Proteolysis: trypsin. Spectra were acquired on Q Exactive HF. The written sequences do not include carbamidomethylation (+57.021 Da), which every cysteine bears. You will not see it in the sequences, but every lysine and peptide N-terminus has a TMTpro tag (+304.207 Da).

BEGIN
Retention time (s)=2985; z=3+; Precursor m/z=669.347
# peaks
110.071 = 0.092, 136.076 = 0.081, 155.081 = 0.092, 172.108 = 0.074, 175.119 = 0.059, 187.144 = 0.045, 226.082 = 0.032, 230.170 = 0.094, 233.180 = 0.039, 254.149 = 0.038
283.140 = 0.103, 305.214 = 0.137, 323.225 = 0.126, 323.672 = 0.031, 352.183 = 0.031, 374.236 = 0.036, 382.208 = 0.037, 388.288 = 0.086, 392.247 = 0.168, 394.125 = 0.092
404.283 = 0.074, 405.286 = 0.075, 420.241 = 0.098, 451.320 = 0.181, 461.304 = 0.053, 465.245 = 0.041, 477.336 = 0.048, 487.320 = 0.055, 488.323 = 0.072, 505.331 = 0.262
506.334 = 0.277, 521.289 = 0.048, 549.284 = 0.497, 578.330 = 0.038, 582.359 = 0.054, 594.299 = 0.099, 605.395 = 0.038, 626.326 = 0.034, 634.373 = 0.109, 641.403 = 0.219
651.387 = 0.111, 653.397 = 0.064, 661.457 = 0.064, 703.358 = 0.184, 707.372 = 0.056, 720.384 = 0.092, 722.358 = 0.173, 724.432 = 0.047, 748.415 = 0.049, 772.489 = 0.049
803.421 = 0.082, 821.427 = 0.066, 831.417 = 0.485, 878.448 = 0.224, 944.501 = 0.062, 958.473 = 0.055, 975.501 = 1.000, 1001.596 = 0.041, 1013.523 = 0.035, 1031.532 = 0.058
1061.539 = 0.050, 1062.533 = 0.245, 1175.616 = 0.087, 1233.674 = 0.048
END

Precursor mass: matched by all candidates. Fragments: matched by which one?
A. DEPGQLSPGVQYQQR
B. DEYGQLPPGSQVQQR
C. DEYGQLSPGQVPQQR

The answer is A. The counts of b and y ions that match are 14 for A, 3 for B and 3 for C.

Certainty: 0.99
Identified fragments:
136.076,Imm-Y
155.081,int(PG)
175.119,y1
254.149,int(PGV)
283.140,int(PGQ)
305.214,tag ion
382.208,int(PGVQ)
392.247,a1
420.241,b1
521.289,a2
549.284,b2
594.299,y4
703.358,b4
722.358,y5
803.421,a5
821.427,y6
831.417,b5
878.448,y7
944.501,b6
958.473,y8-NH3
975.501,y8
1013.523,b7-H2O
1031.532,b7
1062.533,y9
1175.616,y10